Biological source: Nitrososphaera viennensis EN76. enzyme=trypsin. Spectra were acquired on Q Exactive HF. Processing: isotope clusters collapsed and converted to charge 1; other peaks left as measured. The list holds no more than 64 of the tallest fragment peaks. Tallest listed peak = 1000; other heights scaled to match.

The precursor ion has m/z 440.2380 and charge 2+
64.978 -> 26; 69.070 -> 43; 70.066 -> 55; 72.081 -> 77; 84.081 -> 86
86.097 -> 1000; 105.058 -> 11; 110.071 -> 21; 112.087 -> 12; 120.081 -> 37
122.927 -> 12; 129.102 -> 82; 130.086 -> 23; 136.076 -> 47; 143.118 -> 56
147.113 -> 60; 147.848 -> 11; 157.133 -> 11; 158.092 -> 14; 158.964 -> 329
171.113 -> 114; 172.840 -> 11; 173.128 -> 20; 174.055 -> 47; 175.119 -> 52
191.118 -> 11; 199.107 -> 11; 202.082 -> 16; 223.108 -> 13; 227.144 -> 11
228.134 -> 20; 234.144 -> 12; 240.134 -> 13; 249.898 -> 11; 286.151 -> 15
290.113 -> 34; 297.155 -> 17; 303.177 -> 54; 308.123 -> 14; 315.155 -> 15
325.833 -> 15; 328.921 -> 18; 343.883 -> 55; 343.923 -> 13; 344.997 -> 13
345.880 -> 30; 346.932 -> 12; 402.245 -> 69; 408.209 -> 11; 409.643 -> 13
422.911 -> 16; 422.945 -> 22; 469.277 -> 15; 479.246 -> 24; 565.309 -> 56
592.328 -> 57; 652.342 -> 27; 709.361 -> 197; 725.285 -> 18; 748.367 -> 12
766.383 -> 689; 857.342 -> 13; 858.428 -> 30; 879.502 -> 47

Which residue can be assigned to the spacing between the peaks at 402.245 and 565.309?
Observed 163.064, residue mass 163.063, matched to tyrosine (Y).

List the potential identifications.
IGGSYVGAR
ID confidence: almost certain, 99%

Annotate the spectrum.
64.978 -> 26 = none; 69.070 -> 43 = none; 70.066 -> 55 = none; 72.081 -> 77 = immonium V; 84.081 -> 86 = none
86.097 -> 1000 = immonium L/I; 105.058 -> 11 = none; 110.071 -> 21 = none; 112.087 -> 12 = immonium R-NH3; 120.081 -> 37 = none
122.927 -> 12 = none; 129.102 -> 82 = none; 130.086 -> 23 = none; 136.076 -> 47 = immonium Y; 143.118 -> 56 = a2
147.113 -> 60 = none; 147.848 -> 11 = none; 157.133 -> 11 = none; 158.092 -> 14 = y1-NH3; 158.964 -> 329 = none
171.113 -> 114 = b2; 172.840 -> 11 = none; 173.128 -> 20 = none; 174.055 -> 47 = none; 175.119 -> 52 = y1
191.118 -> 11 = none; 199.107 -> 11 = none; 202.082 -> 16 = int(GGS); 223.108 -> 13 = none; 227.144 -> 11 = none
228.134 -> 20 = b3; 234.144 -> 12 = none; 240.134 -> 13 = none; 249.898 -> 11 = none; 286.151 -> 15 = y3-NH3
290.113 -> 34 = int(GSY-H2O); 297.155 -> 17 = b4-H2O; 303.177 -> 54 = y3; 308.123 -> 14 = int(GSY); 315.155 -> 15 = none
325.833 -> 15 = none; 328.921 -> 18 = none; 343.883 -> 55 = none; 343.923 -> 13 = none; 344.997 -> 13 = none
345.880 -> 30 = none; 346.932 -> 12 = none; 402.245 -> 69 = y4; 408.209 -> 11 = none; 409.643 -> 13 = none
422.911 -> 16 = none; 422.945 -> 22 = none; 469.277 -> 15 = none; 479.246 -> 24 = none; 565.309 -> 56 = y5
592.328 -> 57 = none; 652.342 -> 27 = y6; 709.361 -> 197 = y7; 725.285 -> 18 = none; 748.367 -> 12 = y8-H2O
766.383 -> 689 = y8; 857.342 -> 13 = none; 858.428 -> 30 = none; 879.502 -> 47 = none

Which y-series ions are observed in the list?
y1, y3, y4, y5, y6, y7 and y8.